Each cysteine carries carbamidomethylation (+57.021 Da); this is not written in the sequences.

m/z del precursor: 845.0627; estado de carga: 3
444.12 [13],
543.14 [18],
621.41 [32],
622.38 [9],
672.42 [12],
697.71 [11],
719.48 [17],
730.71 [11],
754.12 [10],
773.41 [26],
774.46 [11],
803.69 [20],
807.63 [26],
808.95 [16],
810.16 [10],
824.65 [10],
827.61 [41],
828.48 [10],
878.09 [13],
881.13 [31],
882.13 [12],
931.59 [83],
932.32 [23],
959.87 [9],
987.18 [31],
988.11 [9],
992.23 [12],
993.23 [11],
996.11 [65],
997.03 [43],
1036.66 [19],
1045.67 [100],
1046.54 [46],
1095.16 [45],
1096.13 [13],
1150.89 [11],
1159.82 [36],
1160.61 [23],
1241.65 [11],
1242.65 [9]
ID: SQEVVETM[Dioxidation]CPVPAAATSNVHM[Oxidation]VK (outside chance); SQEVVETM[Dioxidation]CPVP[Oxidation]AAATSNVHMVK (outside chance)
These differ only in where the modification sits.
Precursor neutral mass: 2532.166 Da
Marked peaks for the first candidate: b4 444.12, b5 543.14, y12^2+ 621.41, b6 672.42, y19^3+ 697.71, y14^2+ 719.48, b13^2+ or y20^3+ 730.71, b7 773.41, b7 isotope 774.46, y16^2+ 881.13, y8 or y17^2+ 931.59, y18^2+ 996.11, y19-H2O^2+ 1036.66, y19^2+ 1045.67, y20^2+ 1095.16, y21^2+ 1159.82, y12 1241.65, y12 isotope 1242.65

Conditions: Sample from Homo sapiens. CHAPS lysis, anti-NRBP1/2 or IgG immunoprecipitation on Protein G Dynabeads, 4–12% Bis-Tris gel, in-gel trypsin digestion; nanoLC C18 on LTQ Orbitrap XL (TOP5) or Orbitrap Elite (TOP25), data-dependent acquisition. Conditions of this sample: strain: MCF-7; material: cells; extract: immunoprecipitate, in-gel trypsin digest. Digestion was done with trypsin. Expect fragment mass errors of up to 0.5 m/z.